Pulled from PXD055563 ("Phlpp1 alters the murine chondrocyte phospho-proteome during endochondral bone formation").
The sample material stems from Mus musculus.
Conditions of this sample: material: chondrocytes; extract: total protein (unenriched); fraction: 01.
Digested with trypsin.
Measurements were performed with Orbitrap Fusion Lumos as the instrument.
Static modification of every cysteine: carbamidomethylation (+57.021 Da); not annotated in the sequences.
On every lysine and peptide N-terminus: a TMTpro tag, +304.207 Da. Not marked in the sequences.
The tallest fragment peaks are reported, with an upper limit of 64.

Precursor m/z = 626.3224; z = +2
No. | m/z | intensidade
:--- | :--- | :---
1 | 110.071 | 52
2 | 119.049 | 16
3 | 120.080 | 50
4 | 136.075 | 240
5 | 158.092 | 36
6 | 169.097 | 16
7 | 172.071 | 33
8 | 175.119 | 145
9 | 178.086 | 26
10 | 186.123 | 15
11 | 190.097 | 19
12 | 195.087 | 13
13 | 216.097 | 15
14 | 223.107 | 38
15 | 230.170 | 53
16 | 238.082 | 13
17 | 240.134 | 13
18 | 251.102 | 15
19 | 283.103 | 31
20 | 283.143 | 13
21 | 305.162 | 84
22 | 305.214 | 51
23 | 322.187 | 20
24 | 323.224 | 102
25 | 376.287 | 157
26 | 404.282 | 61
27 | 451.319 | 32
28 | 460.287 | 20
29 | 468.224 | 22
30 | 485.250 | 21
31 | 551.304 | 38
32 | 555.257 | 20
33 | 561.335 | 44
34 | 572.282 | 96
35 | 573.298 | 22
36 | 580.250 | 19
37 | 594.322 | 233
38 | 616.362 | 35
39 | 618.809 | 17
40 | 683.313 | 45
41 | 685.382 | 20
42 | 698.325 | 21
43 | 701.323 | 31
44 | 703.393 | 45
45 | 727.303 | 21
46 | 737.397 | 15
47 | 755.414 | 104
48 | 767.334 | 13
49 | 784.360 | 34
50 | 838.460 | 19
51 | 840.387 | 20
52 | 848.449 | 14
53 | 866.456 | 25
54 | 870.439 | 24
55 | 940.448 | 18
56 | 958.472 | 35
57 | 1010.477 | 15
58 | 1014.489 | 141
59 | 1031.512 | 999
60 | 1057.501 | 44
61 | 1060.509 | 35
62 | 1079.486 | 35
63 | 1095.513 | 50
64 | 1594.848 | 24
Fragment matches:
175.119: y1 +R
322.187: y2 +F
485.250: y3 +Y
572.282: y4 +S
701.323: y5 +E
404.282: b1 +V
158.092: y1-NH3
305.162: y2-NH3
468.224: y3-NH3
555.257: y4-NH3
683.313: y5-H2O
784.360: y6-CH4SO
616.362: b3-CH4SO
703.393: b4-CH4SO
866.456: b5-CH4SO
376.287: a1
594.322: p-CH4SO++
120.080: immonium F
136.075: immonium Y
305.214: tag ion
Candidate: VM[Oxidation]ESYFR
Assignment confidence: very strong
Competing matches: nothing close
Modifications: oxidation on M2
Molecular formula: C50[13C]7H87N11[15N]2O16S
Monoisotopic mass: 1250.6290 Da
Error: +1.0 ppm
Intensity explained: 38%
Bonds covered: 6 of 6
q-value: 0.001